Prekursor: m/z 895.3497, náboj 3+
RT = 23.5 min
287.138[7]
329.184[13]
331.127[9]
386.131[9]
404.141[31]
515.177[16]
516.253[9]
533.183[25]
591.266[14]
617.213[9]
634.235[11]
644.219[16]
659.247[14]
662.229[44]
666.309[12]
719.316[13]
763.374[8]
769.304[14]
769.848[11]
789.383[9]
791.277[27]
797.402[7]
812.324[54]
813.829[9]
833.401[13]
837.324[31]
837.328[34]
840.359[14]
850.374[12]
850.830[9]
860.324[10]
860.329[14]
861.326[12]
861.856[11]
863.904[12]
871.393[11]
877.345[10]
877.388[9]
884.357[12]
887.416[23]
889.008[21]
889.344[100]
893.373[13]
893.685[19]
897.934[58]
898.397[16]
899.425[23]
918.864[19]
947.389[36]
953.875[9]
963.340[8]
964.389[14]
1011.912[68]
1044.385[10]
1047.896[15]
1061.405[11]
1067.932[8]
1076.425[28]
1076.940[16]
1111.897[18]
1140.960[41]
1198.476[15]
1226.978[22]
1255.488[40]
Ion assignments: 889.344 -> p-H2O+++, 1011.912 -> y18++, 812.324 -> y14++, 662.229 -> b7, 1140.960 -> y20++, 1255.488 -> b24++, 947.389 -> y17++, 837.328 -> y23+++, 404.141 -> b5, 1076.425 -> y19++, 791.277 -> b8, 533.183 -> b6, 1226.978 -> y22++, 918.864 -> y16++, 1111.897 -> b21++, 515.177 -> b6-H2O, 644.219 -> b7-H2O, 1198.476 -> y21++, 591.266 -> y5, 964.389 -> y8, 1061.405 -> b11, 634.235 -> a7, 861.856 -> y15++, 1044.385 -> b11-NH3, 386.131 -> b5-H2O, 1067.932 -> y19-NH3++, 287.138 -> y5-H2O++
Peptide matches:
- SSGGDEEEGNVSDRGDEDEEEEASR	0.99
Modifications: none
Precursor error: +1.3 ppm
Explained intensity: 58%
Bond coverage: 14 of 24

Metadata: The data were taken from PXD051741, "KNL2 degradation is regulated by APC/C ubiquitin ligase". The sample was sourced from Arabidopsis thaliana. Sample details: extract: IgG bead affinity purification, in-gel tryptic digest. Protein digestion was performed with trypsin. Instrument used: maXis.